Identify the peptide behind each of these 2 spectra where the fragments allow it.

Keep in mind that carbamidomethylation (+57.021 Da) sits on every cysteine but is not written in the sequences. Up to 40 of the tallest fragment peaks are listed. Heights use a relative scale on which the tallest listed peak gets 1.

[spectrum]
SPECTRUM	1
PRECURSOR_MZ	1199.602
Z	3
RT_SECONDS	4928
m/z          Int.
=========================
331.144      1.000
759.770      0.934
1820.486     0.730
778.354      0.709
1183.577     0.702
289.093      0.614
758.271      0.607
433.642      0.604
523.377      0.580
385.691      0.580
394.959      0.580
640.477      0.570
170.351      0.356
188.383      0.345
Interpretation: MGKIIGIDLGTTNSCVAIM[Oxidation]DGTTARVLENAEGDR selected as M+2 (30%); M[Oxidation]GKIIGIDLGTTNSCVAIMDGTTARVLENAEGDR selected as M+2 (25%)
Localization is not certain.
Measured neutral mass: 3595.784 Da (M+2 peak)
Ions assigned for the leading candidate:
331.144 → y6^2+
1183.577 → b23^2+

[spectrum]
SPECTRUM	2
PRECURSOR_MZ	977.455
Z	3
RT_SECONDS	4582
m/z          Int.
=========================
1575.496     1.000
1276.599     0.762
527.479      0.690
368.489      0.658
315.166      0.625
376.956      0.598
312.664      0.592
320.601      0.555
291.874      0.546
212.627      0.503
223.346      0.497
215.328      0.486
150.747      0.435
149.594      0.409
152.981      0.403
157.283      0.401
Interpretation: no peptide assigned
Measured neutral mass: 2929.343 Da

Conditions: Peptides were generated by digestion with trypsin.